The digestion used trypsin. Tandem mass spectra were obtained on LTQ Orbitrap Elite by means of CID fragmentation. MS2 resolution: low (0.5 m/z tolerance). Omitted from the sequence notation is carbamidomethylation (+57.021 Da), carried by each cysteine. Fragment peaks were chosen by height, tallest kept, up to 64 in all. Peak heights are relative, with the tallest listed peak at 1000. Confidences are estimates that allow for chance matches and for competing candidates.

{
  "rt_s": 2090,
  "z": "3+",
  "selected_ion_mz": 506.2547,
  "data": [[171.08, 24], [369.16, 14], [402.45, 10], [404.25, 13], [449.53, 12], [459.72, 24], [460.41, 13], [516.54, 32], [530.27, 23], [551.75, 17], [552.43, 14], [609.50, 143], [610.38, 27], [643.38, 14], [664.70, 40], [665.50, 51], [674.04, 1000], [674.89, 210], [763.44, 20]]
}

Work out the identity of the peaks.
ion	m/z
y13²⁺	674.04
y12²⁺	609.50
y13-H2O²⁺	664.70
y10²⁺	516.54
y9²⁺	459.72
b2	171.08

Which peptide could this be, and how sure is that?
* GIEDALDKGDVEGAK, 99%

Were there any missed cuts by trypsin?
1, namely after K8.